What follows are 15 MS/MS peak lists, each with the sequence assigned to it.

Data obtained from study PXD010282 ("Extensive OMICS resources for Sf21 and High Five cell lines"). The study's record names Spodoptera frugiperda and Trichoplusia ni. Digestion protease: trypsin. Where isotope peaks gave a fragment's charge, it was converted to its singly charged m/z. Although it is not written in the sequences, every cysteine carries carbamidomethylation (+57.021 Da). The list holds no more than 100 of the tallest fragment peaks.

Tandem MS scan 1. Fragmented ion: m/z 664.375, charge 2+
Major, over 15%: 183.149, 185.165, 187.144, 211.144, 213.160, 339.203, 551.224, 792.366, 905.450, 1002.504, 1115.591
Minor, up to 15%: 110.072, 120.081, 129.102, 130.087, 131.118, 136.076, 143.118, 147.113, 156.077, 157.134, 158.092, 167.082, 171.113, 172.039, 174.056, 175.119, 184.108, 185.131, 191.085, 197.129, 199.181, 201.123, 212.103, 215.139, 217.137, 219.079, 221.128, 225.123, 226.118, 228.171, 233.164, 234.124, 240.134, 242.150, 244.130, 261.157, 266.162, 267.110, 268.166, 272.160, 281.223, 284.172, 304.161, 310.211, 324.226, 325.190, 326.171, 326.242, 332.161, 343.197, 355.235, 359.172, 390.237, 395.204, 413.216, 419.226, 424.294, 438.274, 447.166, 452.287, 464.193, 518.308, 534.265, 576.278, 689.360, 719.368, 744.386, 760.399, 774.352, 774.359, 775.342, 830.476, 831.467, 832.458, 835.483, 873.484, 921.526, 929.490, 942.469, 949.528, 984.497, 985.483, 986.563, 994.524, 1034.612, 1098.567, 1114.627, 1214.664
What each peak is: {"y1 +R": 175.119, "y2 +E": 304.161, "y3 +C": 464.193, "y4 +S": 551.224, "y6 +QL": 792.366, "y7 +L": 905.450, "y8 +P": 1002.504, "y9 +L": 1115.591, "y10 +V": 1214.664, "b2 +IV": 213.160, "b3 +L": 326.242, "y1-NH3": 158.092, "y3-NH3": 447.166, "y6-H2O": 774.359, "y6-NH3": 775.342, "y8-H2O": 984.497, "y8-NH3": 985.483, "y9-NH3": 1098.567, "a2": 185.165, "int(LP-CO)": 183.149, "int(LS)": 201.123, "int(LP)": 211.144, "int(LQ)": 242.150, "int(VLP)": 310.211, "int(LPL)": 324.226, "int(PLQ)": 339.203, "int(LQL)": 355.235, "int(LPLQ)": 452.287}
Proposed peptide: IVLPLQLSCER 0.99
Modified residues: only the fixed ones
Formula: C58H102N16O17S
Calculated monoisotopic mass: 1326.7330 Da
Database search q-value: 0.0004

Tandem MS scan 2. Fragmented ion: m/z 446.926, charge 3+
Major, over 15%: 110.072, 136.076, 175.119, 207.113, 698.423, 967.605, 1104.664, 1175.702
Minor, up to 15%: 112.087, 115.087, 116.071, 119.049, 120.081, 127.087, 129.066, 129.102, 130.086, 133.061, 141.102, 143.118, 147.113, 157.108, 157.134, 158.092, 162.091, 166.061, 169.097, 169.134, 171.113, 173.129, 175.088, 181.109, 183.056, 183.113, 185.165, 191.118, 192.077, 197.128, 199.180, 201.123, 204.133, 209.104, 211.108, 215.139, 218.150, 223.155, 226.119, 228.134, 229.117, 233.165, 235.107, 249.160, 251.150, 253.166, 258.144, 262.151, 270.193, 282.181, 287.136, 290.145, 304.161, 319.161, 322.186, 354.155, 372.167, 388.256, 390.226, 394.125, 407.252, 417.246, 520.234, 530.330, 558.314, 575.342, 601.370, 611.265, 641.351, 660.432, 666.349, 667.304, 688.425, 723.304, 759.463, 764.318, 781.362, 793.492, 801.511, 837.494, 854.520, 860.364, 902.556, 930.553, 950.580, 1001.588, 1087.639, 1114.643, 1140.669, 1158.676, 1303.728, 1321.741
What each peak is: {"y1 +R": 175.119, "y2 +E": 304.161, "y3 +L": 417.246, "y4 +L": 530.330, "y5 +A": 601.370, "y6 +P": 698.423, "y7 +R": 854.520, "y8 +L": 967.605, "y9 +H": 1104.664, "y10 +A": 1175.702, "b2 +YA": 235.107, "b3 +H": 372.167, "b5 +LR": 641.351, "y1-H2O": 157.108, "y1-NH3": 158.092, "y2-NH3": 287.136, "y7-NH3": 837.494, "y8-NH3": 950.580, "y9-NH3": 1087.639, "y10-NH3": 1158.676, "b3-H2O": 354.155, "a2": 207.113, "int(PA-CO)": 141.102, "int(PA)": 169.097, "int(AH-CO)": 181.109, "int(AH)": 209.104, "int(HL-CO)": 223.155, "int(HL)": 251.150, "int(LR)": 270.193, "int(PAL)": 282.181, "int(AHL)": 322.186, "int(HLR)": 407.252, "imm(H)": 110.072, "imm(R-NH3)": 112.087, "imm(Y)": 136.076}
Proposed peptide: YAHLRPALLER 0.99
Modified residues: none
Formula: C61H99N19O15
Calculated monoisotopic mass: 1337.7568 Da
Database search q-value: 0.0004

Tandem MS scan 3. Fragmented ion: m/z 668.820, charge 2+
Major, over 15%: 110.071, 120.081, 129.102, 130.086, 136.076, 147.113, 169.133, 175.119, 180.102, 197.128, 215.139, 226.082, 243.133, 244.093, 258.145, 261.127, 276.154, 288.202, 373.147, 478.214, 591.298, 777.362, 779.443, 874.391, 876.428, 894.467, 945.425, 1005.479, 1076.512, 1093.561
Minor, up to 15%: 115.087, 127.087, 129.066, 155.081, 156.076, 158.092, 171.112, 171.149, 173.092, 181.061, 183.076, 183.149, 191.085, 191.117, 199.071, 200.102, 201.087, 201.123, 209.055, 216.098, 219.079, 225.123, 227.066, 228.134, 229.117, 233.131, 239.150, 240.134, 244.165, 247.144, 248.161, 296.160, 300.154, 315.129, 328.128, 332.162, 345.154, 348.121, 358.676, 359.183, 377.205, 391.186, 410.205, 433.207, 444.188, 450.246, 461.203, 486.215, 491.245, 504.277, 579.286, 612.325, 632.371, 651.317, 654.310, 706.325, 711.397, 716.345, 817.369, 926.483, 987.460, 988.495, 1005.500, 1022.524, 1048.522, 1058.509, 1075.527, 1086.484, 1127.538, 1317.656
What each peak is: {"y1 +K": 147.113, "y2 +E": 276.154, "y3 +D": 391.186, "y4 +S": 478.214, "y5 +L": 591.298, "y6 +D": 706.325, "y7 +A": 777.362, "y8 +V": 876.428, "y9 +E": 1005.479, "y10 +A": 1076.512, "b2 +IM(ox)": 261.127, "b3 +A": 332.162, "b4 +E": 461.203, "y1-H2O": 129.102, "y1-NH3": 130.086, "y2-H2O": 258.145, "y6-NH3++": 345.154, "y9-H2O": 987.460, "y10-H2O": 1058.509, "b2-CH4SO": 197.128, "a2": 233.131, "int(AEV)": 300.154, "int(M(ox)AE)": 348.121}
Proposed peptide: IM(ox)AEVADLSDEK 0.99
Modified residues: oxidation on M2
Formula: C55H93N13O23S
Calculated monoisotopic mass: 1335.6228 Da
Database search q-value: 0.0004

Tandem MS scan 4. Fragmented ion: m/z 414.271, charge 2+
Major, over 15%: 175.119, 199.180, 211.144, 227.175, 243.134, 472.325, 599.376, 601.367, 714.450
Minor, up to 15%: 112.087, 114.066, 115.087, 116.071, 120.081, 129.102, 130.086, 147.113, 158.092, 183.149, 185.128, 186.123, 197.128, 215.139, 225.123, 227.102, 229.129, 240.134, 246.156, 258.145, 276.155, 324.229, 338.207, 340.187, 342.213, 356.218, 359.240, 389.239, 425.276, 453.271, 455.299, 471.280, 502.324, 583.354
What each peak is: {"y1 +R": 175.119, "y2 +A": 246.156, "y3 +L": 359.240, "y4 +I": 472.325, "y5 +E": 601.367, "y6 +L": 714.450, "b2 +LL": 227.175, "b3 +E": 356.218, "y1-NH3": 158.092, "y2-NH3": 229.129, "y3-NH3": 342.213, "y4-NH3": 455.299, "y5-H2O": 583.354, "b3-H2O": 338.207, "a2": 199.180, "int(LA)": 185.128, "int(LE-CO)": 215.139, "int(LE-H2O)": 225.123, "int(LE)": 243.134, "imm(R-NH3)": 112.087}
Proposed peptide: LLEILAR 0.99
Modified residues: none
Formula: C38H70N10O10
Calculated monoisotopic mass: 826.5276 Da
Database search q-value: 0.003

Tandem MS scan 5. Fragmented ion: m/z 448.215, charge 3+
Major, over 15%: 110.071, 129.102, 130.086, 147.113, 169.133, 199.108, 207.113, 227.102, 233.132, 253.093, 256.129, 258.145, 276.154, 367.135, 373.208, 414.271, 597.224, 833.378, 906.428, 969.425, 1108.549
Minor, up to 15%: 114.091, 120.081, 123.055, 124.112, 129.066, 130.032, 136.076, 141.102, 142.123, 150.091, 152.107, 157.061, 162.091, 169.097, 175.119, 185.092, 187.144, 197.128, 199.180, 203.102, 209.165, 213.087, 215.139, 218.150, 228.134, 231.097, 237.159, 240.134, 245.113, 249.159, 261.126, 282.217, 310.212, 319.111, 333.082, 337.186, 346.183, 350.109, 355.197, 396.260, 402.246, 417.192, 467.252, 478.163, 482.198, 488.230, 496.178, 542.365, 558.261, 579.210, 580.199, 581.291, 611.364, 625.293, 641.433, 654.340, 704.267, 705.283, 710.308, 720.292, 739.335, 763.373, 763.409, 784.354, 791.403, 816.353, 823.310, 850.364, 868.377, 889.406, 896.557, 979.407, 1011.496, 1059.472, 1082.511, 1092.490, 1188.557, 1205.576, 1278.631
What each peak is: {"y1 +K": 147.113, "y2 +E": 276.154, "y3 +P": 373.208, "y4 +D": 488.230, "y5 +H": 625.293, "y6 +N": 739.335, "y7 +E": 868.377, "y8 +T": 969.425, "y9 +L": 1082.511, "b2 +M(ox)L": 261.126, "y1-H2O": 129.102, "y1-NH3": 130.086, "y2-H2O": 258.145, "y3-H2O": 355.197, "y7-H2O": 850.364, "b2-CH4SO": 197.128, "b3-CH4SO": 310.212, "b6-CH4SO": 654.340, "b7-CH4SO": 791.403, "b8-CH4SO": 906.428, "a2": 233.132, "int(NHD)": 367.135, "int(TENH)": 482.198, "int(ENHD)": 496.178, "imm(H)": 110.071}
Proposed peptide: M(ox)LLTENHDPEK 0.99
Modified residues: oxidation on M1
Formula: C56H91N15O21S
Calculated monoisotopic mass: 1341.6235 Da
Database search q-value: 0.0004

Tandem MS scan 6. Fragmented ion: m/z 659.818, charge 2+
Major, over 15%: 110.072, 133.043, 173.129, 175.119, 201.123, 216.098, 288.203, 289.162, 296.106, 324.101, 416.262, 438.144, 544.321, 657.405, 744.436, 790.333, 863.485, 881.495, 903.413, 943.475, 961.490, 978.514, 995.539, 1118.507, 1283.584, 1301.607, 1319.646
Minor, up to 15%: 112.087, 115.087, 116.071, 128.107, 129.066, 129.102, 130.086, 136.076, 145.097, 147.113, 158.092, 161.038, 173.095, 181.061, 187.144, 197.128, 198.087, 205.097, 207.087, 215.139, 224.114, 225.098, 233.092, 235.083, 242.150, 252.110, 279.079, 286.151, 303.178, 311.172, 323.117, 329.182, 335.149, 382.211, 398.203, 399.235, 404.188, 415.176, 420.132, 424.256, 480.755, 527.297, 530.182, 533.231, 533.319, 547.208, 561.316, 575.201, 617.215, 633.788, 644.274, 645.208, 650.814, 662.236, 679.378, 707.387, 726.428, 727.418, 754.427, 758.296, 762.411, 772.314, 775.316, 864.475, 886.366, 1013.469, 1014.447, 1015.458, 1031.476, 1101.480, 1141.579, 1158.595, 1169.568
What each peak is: {"y1 +R": 175.119, "y2 +Q": 303.178, "y3 +L": 416.262, "y4 +Q": 544.321, "y5 +L": 657.405, "y6 +S": 744.436, "y7 +H": 881.495, "y8 +N": 995.539, "y9 +Y": 1158.595, "b2 +CY": 324.101, "b3 +N": 438.144, "b4 +H": 575.201, "b5 +S": 662.236, "b6 +L": 775.316, "y1-NH3": 158.092, "y2-NH3": 286.151, "y3-NH3": 399.235, "y4-NH3": 527.297, "y6-H2O": 726.428, "y7-H2O": 863.485, "y7-NH3": 864.475, "y8-NH3": 978.514, "y9-NH3": 1141.579, "b3-H2O": 420.132, "b5-NH3": 645.208, "b6-NH3": 758.296, "a1": 133.043, "a2": 296.106, "a4": 547.208, "p-H2O++": 650.814, "int(SL-CO)": 173.129, "int(SL)": 201.123, "int(HS-H2O)": 207.087, "int(NH-CO)": 224.114, "int(HS)": 225.098, "int(LQ)": 242.150, "int(NH)": 252.110, "int(SLQ-H2O)": 311.172, "int(SLQ)": 329.182, "int(YNH)": 415.176, "imm(H)": 110.072, "imm(R-NH3)": 112.087, "imm(Y)": 136.076}
Proposed peptide: CYNHSLQLQR 0.99
Modified residues: only the fixed ones
Formula: C55H87N19O17S
Calculated monoisotopic mass: 1317.6248 Da
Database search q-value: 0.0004

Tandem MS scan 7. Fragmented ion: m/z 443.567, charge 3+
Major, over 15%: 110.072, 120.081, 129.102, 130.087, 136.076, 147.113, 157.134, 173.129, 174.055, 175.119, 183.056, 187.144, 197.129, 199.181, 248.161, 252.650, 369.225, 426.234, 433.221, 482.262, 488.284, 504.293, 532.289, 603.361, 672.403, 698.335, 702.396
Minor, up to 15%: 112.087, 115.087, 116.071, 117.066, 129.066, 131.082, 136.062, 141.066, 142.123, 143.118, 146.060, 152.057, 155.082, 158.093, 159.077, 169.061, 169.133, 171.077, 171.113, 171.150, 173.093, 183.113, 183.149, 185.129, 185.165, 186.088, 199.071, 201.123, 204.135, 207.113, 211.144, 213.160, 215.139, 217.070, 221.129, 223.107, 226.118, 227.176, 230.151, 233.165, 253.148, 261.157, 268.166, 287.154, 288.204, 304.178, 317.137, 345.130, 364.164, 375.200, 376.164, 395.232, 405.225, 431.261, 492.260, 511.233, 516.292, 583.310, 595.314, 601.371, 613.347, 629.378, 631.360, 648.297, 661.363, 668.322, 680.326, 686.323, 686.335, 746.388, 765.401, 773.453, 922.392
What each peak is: {"y1 +K": 147.113, "y2 +T": 248.161, "y3 +F": 395.232, "y4 +S": 482.262, "y5 +T": 583.310, "y6 +D": 698.335, "b2 +FR": 304.178, "b3 +E": 433.221, "b4 +V": 532.289, "b5 +V": 631.360, "b6 +D": 746.388, "y1-H2O": 129.102, "y1-NH3": 130.087, "y2-H2O": 230.151, "y2-NH3++": 116.071, "y6-H2O": 680.326, "b2-NH3": 287.154, "b5-H2O": 613.347, "a3": 405.225, "a4": 504.293, "a5": 603.361, "imm(R-NH3)": 112.087, "imm(F)": 120.081}
Proposed peptide: FREVVDTSFTK 0.99
Modified residues: none
Formula: C60H93N15O19
Calculated monoisotopic mass: 1327.6772 Da
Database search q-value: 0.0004

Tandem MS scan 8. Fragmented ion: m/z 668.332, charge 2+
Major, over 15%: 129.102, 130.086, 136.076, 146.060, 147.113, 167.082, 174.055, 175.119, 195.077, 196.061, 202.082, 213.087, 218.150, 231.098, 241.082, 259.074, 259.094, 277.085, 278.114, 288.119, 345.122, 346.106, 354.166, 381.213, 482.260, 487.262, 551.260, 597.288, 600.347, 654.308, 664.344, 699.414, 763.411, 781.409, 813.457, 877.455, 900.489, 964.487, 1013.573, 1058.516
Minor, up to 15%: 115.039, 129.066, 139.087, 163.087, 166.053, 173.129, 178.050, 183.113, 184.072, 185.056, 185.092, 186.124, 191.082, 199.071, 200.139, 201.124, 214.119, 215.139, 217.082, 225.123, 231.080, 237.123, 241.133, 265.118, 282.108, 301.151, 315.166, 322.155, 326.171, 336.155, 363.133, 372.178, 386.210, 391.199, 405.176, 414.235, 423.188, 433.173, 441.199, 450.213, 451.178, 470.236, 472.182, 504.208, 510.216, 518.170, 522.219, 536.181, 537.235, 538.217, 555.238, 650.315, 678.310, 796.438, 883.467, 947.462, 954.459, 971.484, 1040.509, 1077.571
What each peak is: {"y1 +R": 175.119, "y2 +M(ox)": 322.155, "y3 +Q": 450.213, "y4 +T": 551.260, "y5 +L": 664.344, "y6 +V": 763.411, "y7 +N": 877.455, "y8 +S": 964.487, "y9 +L": 1077.571, "b2 +EE": 259.094, "b3 +L": 372.178, "y4-CH4SO": 487.262, "y5-CH4SO": 600.347, "y6-CH4SO": 699.414, "y7-CH4SO": 813.457, "y8-CH4SO": 900.489, "y8-NH3": 947.462, "y9-CH4SO": 1013.573, "b2-H2O": 241.082, "b3-H2O": 354.166, "b4-H2O": 441.199, "b5-H2O": 555.238, "b6-H2O": 654.308, "a2": 231.098, "int(SNV)": 301.151, "int(LSN)": 315.166, "int(LSNV)": 414.235}
Proposed peptide: EELSNVLTQM(ox)R 0.99
Modified residues: oxidation on M10
Formula: C54H94N16O21S
Calculated monoisotopic mass: 1334.6500 Da
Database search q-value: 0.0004

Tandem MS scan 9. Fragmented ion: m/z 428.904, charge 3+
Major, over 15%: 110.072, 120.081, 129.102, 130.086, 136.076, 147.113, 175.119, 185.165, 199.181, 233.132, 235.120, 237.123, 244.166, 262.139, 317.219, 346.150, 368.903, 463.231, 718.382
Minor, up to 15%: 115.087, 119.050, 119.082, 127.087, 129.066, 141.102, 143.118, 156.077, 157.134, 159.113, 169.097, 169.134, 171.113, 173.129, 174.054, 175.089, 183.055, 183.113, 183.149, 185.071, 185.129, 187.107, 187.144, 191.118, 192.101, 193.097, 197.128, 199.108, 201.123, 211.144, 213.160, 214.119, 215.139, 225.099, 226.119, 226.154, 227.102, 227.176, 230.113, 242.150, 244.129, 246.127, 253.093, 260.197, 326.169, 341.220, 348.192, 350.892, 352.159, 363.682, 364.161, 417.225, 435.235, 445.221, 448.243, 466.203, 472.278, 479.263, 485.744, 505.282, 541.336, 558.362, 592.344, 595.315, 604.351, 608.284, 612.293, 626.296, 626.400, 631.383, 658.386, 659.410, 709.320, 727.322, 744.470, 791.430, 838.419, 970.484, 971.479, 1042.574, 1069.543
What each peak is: {"y1 +K": 147.113, "y2 +I": 260.197, "y3 +G": 317.219, "y3++": 159.113, "y5 +QL": 558.362, "y6 +T": 659.410, "b2 +HP": 235.120, "b3 +E": 364.161, "b4 +V": 463.231, "b5 +Y": 626.296, "y1-H2O": 129.102, "y1-NH3": 130.086, "y5-NH3": 541.336, "b3-H2O": 346.150, "b4-H2O": 445.221, "b5-H2O": 608.284, "a4": 435.235, "int(PEV)": 326.169, "imm(H)": 110.072, "imm(Y)": 136.076}
Proposed peptide: HPEVYTQLGIK 0.99
Modified residues: none
Formula: C59H93N15O17
Calculated monoisotopic mass: 1283.6874 Da
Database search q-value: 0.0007

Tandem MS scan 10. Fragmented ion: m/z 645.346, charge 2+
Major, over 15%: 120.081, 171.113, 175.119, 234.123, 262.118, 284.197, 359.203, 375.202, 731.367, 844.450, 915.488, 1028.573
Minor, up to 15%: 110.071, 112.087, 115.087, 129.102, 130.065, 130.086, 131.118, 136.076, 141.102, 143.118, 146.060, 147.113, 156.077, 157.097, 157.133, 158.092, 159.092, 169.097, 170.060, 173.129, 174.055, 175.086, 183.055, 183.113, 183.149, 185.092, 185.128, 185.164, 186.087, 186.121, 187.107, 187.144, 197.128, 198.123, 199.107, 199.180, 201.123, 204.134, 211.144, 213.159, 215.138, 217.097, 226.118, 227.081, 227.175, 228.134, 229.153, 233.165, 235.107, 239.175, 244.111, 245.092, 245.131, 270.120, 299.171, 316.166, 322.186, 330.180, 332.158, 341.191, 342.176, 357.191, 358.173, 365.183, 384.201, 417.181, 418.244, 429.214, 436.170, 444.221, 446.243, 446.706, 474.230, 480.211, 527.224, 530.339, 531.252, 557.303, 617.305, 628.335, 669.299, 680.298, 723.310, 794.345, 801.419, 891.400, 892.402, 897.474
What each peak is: {"y1 +R": 175.119, "y3 +PS": 359.203, "y4 +D": 474.230, "y5 +G": 531.252, "y7 +SL": 731.367, "y8 +L": 844.450, "y9 +A": 915.488, "y10 +I": 1028.573, "b2 +NF": 262.118, "b3 +I": 375.202, "b4 +A": 446.243, "y1-NH3": 158.092, "y3-H2O": 341.191, "y3-NH3": 342.176, "y9-H2O": 897.474, "b2-H2O": 244.111, "b2-NH3": 245.092, "b3-H2O": 357.191, "b3-NH3": 358.173, "b4-NH3": 429.214, "a2": 234.123, "a4": 418.244, "int(LG-CO)": 143.118, "int(PS-CO)": 157.097, "int(IA-CO)": 157.133, "int(LG)": 171.113, "int(LS-CO)": 173.129, "int(LS-H2O)": 183.113, "int(PS)": 185.092, "int(IA)": 185.128, "int(LS)": 201.123, "imm(R-NH3)": 112.087, "imm(F)": 120.081}
Proposed peptide: NFIALSLGDPSR 0.99
Modified residues: none
Formula: C57H92N16O18
Calculated monoisotopic mass: 1288.6776 Da
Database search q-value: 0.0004

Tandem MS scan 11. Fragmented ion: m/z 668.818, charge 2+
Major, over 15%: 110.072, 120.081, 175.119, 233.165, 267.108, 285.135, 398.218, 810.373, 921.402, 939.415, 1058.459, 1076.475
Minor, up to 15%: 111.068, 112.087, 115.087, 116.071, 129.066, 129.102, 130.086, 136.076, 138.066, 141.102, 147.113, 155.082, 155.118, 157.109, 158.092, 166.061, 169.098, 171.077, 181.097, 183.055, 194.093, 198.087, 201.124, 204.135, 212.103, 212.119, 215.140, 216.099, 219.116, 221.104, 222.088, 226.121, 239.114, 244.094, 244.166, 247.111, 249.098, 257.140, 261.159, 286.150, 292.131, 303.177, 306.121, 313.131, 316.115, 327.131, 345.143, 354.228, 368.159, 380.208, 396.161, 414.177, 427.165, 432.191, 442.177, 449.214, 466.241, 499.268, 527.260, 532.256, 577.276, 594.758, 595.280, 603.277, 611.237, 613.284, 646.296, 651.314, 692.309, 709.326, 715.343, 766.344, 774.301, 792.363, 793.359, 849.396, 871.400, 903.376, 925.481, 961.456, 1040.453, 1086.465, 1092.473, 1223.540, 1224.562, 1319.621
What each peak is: {"y1 +R": 175.119, "y2 +Q": 303.177, "y3 +Y": 466.241, "y4 +E": 595.280, "y5 +N": 709.326, "y6 +T": 810.373, "y7 +E": 939.415, "y8 +H": 1076.475, "y9 +F": 1223.540, "b2 +IF": 261.159, "b3 +H": 398.218, "b4 +E": 527.260, "b7 +TNE": 871.400, "y1-H2O": 157.109, "y1-NH3": 158.092, "y2-NH3": 286.150, "y3-NH3": 449.214, "y4-H2O": 577.276, "y6-H2O": 792.363, "y7-H2O": 921.402, "y8-H2O": 1058.459, "b3-H2O": 380.208, "a2": 233.165, "a4": 499.268, "int(TN-H2O)": 198.087, "int(TN)": 216.099, "int(HE-CO)": 239.114, "int(NE)": 244.094, "int(HE-H2O)": 249.098, "int(FH-CO)": 257.140, "int(HE)": 267.108, "int(FH)": 285.135, "int(YQ)": 292.131, "int(ETN-H2O)": 327.131, "int(ETN)": 345.143, "int(HET)": 368.159, "int(FHE)": 414.177, "imm(H)": 110.072, "imm(R-NH3)": 112.087, "imm(F)": 120.081, "imm(Y)": 136.076}
Proposed peptide: IFHETNEYQR 0.99
Modified residues: none
Formula: C59H85N17O19
Calculated monoisotopic mass: 1335.6208 Da
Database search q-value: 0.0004

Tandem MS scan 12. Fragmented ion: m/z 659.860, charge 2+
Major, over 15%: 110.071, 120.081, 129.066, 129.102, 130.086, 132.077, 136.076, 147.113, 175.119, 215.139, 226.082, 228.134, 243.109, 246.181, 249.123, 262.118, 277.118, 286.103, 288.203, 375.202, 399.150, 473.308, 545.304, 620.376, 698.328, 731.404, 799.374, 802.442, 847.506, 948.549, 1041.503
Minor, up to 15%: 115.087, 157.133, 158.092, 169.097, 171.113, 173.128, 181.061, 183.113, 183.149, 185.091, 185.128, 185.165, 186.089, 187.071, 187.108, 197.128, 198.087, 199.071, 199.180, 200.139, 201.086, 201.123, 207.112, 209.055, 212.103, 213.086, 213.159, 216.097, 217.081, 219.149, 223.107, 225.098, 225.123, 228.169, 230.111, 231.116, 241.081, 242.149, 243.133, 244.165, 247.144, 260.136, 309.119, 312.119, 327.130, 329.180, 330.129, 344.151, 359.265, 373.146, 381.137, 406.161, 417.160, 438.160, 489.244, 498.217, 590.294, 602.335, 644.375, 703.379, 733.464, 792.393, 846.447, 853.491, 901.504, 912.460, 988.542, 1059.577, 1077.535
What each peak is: {"y1 +K": 147.113, "y2 +V": 246.181, "y3 +I": 359.265, "y4 +N": 473.308, "y5 +F": 620.376, "y6 +I": 733.464, "y7 +N": 847.506, "y8 +T": 948.549, "b2 +GA": 129.066, "b3 +N": 243.109, "y1-H2O": 129.102, "y1-NH3": 130.086, "y2-H2O": 228.169, "y9-NH3": 1059.577, "b3-H2O": 225.098, "b3-NH3": 226.082, "int(TNI)": 329.180, "int(NIF)": 375.202, "int(NIFN)": 489.244, "imm(F)": 120.081}
Proposed peptide: GANQTNIFNIVK 0.99
Modified residues: none
Formula: C58H95N17O18
Calculated monoisotopic mass: 1317.7041 Da
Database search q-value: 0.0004

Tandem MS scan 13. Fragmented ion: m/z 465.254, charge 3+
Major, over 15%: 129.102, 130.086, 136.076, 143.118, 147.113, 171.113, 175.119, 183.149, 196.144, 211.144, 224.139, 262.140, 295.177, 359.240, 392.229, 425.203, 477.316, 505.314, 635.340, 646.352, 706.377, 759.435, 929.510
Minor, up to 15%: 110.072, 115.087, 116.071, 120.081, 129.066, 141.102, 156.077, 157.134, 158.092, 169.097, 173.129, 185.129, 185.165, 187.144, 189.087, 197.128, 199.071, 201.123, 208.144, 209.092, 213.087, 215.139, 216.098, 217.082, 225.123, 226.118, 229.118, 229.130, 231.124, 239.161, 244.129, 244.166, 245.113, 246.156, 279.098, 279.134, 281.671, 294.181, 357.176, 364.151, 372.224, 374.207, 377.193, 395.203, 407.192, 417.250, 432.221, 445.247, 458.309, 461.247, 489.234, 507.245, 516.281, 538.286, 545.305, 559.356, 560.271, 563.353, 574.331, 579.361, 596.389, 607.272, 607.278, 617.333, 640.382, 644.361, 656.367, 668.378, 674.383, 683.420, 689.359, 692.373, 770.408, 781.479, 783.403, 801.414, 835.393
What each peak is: {"y1 +R": 175.119, "y2 +A": 246.156, "y3 +L": 359.240, "y4 +V": 458.309, "y5 +T": 559.356, "y6 +D": 674.383, "b3 +KHE": 395.203, "b5 +PD": 607.278, "b7 +LD": 835.393, "y1-NH3": 158.092, "y2-NH3": 229.130, "y6-H2O": 656.367, "b3-H2O": 377.193, "imm(H)": 110.072}
Proposed peptide: KHEPDLDTVLAR 0.90
Modified residues: none
Formula: C60H100N18O20
Calculated monoisotopic mass: 1392.7361 Da
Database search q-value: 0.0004

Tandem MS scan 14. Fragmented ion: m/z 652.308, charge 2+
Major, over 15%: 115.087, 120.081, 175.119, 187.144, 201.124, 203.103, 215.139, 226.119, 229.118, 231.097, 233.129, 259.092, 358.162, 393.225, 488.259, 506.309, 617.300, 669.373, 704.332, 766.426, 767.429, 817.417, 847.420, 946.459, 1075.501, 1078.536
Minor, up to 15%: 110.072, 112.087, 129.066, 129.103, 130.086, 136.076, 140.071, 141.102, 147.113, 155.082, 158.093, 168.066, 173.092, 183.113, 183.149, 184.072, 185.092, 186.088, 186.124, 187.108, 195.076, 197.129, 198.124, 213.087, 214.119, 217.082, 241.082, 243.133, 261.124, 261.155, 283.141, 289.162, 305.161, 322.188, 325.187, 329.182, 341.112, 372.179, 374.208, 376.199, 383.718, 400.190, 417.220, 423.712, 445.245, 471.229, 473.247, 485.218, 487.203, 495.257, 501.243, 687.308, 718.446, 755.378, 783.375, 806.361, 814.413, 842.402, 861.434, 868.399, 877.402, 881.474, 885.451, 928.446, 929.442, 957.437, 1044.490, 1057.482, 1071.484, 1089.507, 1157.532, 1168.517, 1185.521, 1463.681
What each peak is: {"y1 +R": 175.119, "y2 +N": 289.162, "y3 +Q": 417.220, "y4 +A": 488.259, "y5 +E": 617.300, "y6 +S": 704.332, "y7 +L": 817.417, "y8 +E": 946.459, "y9 +E": 1075.501, "b2 +DI": 229.118, "b3 +E": 358.162, "b4 +E": 487.203, "y1-NH3": 158.093, "y3-NH3": 400.190, "y4-NH3": 471.229, "y8-H2O": 928.446, "y9-H2O": 1057.482, "a2": 201.124, "int(IEE)": 372.179, "imm(R-NH3)": 112.087}
Proposed peptide: DIEELSEAQNR 0.99
Modified residues: none
Formula: C52H86N16O23
Calculated monoisotopic mass: 1302.6052 Da
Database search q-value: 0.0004

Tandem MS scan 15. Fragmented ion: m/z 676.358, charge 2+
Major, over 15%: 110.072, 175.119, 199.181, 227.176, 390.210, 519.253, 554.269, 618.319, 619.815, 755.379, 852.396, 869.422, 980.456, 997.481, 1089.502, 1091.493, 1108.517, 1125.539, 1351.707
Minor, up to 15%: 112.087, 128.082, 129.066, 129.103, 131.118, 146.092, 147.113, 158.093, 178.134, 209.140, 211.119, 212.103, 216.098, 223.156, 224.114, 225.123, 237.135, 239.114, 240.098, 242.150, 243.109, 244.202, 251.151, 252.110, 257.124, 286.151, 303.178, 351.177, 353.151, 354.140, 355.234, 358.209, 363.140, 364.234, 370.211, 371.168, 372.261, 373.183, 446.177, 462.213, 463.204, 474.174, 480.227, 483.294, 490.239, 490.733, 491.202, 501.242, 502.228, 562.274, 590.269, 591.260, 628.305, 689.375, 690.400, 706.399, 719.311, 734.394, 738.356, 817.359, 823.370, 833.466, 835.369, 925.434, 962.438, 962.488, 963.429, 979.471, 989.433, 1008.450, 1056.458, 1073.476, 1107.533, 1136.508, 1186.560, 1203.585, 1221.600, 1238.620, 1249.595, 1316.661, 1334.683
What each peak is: {"y1 +R": 175.119, "y2 +Q": 303.178, "y3 +S": 390.210, "y4 +E": 519.253, "y5 +V": 618.319, "y6 +H": 755.379, "y7 +N": 869.422, "y8 +Q": 997.481, "y9 +Q": 1125.539, "y10 +L": 1238.620, "y10++": 619.815, "b2 +LL": 227.176, "b3 +Q": 355.234, "b4 +Q": 483.294, "b6 +NH": 734.394, "b7 +V": 833.466, "y1-NH3": 158.093, "y2-NH3": 286.151, "y3-NH3": 373.183, "y4-H2O": 501.242, "y4-NH3": 502.228, "y6-NH3": 738.356, "y7-NH3": 852.396, "y8-H2O": 979.471, "y8-NH3": 980.456, "y8-H2O++": 490.239, "y8-NH3++": 490.733, "y9-H2O": 1107.533, "y9-NH3": 1108.517, "y9-H2O++": 554.269, "y10-NH3": 1221.600, "a2": 199.181, "a6": 706.399, "p": 1351.707, "int(HV-CO)": 209.140, "int(SQ)": 216.098, "int(NH-CO)": 224.114, "int(HV)": 237.135, "int(LQ)": 242.150, "int(QN)": 243.109, "int(NH)": 252.110, "int(QQ)": 257.124, "int(NHV)": 351.177, "int(LQQ)": 370.211, "int(QQN)": 371.168, "imm(H)": 110.072, "imm(R-NH3)": 112.087}
Proposed peptide: LLQQNHVESQR 0.99
Modified residues: none
Formula: C56H94N20O19
Calculated monoisotopic mass: 1350.7004 Da
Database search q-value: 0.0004